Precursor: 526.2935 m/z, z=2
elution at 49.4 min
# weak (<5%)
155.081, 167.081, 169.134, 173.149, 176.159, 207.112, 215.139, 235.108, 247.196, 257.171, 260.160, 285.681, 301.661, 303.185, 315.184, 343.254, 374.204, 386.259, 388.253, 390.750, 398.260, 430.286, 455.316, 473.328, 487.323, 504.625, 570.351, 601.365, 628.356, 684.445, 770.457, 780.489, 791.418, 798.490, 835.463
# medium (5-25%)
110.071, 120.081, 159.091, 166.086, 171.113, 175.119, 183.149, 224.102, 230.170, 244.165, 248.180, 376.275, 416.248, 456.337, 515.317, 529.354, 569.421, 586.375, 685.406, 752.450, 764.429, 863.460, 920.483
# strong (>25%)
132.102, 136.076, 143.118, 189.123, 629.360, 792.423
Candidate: [TMT6plex]-WVNYAGL
Conf.: 98%
Mods: a TMT 6/10/11-plex tag on the N-terminus
Formula: C48[13C]4H75N10[15N]O12
Calculated mass: 1050.5701 Da
Precursor error: +2.2 ppm
Bond coverage: 6 of 6
Measured neutral mass: 1050.572 Da
Cleavage: one end was not made by the enzyme
Order taken from the database: none
What each peak is: 132.102 (y1), 136.076 (Imm-Y), 159.091 (Imm-W), 171.113 (y2-H2O), 189.123 (y2), 207.112 (int. YA-CO), 230.170 (intact tag), 235.108 (int. YA), 260.160 (y3), 388.253 (a1), 416.248 (b1), 487.323 (a2), 515.317 (b2), 601.365 (a3), 629.360 (b3), 764.429 (a4), 792.423 (b4), 835.463 (a5), 863.460 (b5), 920.483 (b6)

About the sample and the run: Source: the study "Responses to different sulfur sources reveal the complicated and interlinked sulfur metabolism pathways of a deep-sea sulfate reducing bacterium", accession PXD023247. Taxon: Oceanidesulfovibrio marinus. Recorded for this sample: run type: fraction series; strain: CS1; material: cells. Protease: trypsin. Acquisition: HCD on Q Exactive Plus.